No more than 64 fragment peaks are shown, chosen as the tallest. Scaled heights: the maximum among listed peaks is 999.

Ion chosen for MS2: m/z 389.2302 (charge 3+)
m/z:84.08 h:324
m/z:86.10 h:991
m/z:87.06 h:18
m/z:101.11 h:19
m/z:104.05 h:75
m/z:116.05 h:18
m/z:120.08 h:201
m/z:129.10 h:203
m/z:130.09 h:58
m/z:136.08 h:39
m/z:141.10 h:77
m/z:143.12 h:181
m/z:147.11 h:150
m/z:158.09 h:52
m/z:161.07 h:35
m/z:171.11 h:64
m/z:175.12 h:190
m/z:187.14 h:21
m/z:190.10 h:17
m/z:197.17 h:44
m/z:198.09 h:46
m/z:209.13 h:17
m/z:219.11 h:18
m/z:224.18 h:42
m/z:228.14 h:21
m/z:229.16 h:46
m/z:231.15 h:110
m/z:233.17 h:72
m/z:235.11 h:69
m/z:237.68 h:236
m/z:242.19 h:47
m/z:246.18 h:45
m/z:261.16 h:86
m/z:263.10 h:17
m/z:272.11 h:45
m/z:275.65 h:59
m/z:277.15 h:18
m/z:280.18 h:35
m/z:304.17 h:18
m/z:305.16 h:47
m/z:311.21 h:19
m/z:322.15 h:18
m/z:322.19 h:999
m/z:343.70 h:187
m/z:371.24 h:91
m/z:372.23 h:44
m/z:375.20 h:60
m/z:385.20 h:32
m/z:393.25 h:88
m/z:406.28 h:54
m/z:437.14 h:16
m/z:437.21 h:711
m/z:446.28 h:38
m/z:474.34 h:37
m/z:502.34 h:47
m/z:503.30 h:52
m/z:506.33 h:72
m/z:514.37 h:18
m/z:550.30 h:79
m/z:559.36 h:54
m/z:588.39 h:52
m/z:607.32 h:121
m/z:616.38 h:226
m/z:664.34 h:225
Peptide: KLFIGGLDFR
Estimated probability: 99%
Modified residues: none; Chemical formula: C56H88N14O13; Monoisotopic mass: 1164.6655 Da; Protein match: RRM domain-containing protein (PSYICH_LOCUS10035, A0A9P0D0J8); Position in protein: 23-32; Taxon: Psylliodes chrysocephalus; Measured neutral mass: 1164.669 Da
Peak assignments: 175.12 [y1], 322.19 [y2], 437.21 [y3], 219.11 [y3 2+], 550.30 [y4], 275.65 [y4 2+], 607.32 [y5], 304.17 [y5 2+], 664.34 [y6], 242.19 [b2], 502.34 [b4], 559.36 [b5], 280.18 [b5 2+], 616.38 [b6], 158.09 [y1-NH3], 305.16 [y2-NH3], 224.18 [b2-H2O], 371.24 [b3-H2O], 101.11 [a1], 474.34 [a4], 588.39 [a6], 143.12 [internal IG-CO], 171.11 [internal IG], 228.14 [internal IGG], 233.17 [internal LF-CO], 235.11 [internal DF-CO], 261.16 [internal LF], 263.10 [internal DF], 375.20 [internal FIGG], 84.08 [immonium K-NH3], 86.10 [immonium L/I], 120.08 [immonium F]

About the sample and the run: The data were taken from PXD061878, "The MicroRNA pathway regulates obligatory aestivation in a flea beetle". The biological material was derived from Psylliodes chrysocephalus. The peptides come from proteins digested with trypsin. Setup: Q Exactive, HCD.